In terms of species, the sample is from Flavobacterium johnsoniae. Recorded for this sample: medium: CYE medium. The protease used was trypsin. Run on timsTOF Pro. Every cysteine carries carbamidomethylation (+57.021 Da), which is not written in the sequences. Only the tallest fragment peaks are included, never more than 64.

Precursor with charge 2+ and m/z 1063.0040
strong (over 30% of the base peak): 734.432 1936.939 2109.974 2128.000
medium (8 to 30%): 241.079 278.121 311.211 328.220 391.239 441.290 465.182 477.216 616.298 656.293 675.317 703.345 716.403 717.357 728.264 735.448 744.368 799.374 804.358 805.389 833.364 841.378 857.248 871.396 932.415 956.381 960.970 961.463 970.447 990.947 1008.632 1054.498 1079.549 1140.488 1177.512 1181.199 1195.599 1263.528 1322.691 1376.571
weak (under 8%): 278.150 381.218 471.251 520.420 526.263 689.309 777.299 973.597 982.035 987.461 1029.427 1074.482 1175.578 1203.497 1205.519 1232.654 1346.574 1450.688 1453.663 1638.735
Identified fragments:
y2: 278.150
y3: 391.239
internal PIFEE: 616.298
b6: 675.317
y6: 734.432
b7: 804.358
b8: 932.415
b9-NH3: 1029.427
parent-NH3²⁺: 1054.498
y9: 1079.549
y10-H2O: 1175.578
y12: 1450.688
y16: 1936.939
First choice: GMPIFEEQNESEPFVIMK
Match confidence: 90%
Theoretical neutral mass: 2123.9908 Da | Error: +1.3 ppm | Explained intensity: 29% | Bonds covered: 8 of 17 | Protein match: Phenazine biosynthesis protein PhzF (BKM63_05465, A0A1J7BUD7) | Organism: Flavobacterium johnsoniae | Order not fixed by the main ion series: G1-M2, P3-E6, E10-E12, P13-V15, M17-K18